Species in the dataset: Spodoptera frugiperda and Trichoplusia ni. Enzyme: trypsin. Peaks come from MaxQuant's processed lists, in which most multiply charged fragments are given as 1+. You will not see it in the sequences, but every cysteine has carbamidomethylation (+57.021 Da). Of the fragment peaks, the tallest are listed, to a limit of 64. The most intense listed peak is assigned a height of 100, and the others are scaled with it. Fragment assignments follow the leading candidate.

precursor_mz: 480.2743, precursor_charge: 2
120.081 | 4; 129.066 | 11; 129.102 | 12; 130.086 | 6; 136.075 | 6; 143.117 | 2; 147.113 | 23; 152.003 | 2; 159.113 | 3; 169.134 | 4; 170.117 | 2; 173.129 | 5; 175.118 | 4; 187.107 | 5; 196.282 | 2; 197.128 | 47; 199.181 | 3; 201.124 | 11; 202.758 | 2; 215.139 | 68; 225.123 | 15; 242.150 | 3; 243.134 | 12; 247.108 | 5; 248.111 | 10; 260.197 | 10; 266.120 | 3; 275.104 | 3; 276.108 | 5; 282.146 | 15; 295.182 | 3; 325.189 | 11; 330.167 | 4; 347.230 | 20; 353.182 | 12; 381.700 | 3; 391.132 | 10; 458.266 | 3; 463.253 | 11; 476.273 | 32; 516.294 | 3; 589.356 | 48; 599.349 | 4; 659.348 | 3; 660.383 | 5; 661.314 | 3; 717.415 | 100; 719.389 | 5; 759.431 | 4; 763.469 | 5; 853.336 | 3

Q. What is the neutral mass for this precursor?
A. 958.534 Da, the result of (m/z minus 1.00728) times 2.

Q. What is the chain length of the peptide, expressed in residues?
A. It contains 9 residues.

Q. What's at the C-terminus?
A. K, that is, lysine.

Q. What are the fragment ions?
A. {"y(1)": 147.11, "y(2)": 260.20, "y(3)": 347.23, "y(4)": 476.27, "y(5)": 589.36, "y(5)²⁺": 295.18, "y(7)": 717.42, "b(2)": 243.13, "y(1)-H2O": 129.10, "y(1)-NH3": 130.09, "y(4)-H2O": 458.27, "b(2)-H2O": 225.12, "b(3)-H2O": 282.15, "b(4)-H2O": 353.18, "a(2)": 215.14, "int GA": 129.07, "int SL-CO": 173.13, "int SL": 201.12, "int IGA": 242.15, "int IES": 330.17}

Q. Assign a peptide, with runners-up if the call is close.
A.
- EIGAIESLK (0.99)

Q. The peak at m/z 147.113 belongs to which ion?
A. That's y(1) at m/z 147.113, in other words the last residue (K), charge 1+.

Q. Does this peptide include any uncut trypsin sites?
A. None.

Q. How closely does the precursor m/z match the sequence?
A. The theoretical m/z is 480.2740, which gives an error of +0.6 ppm.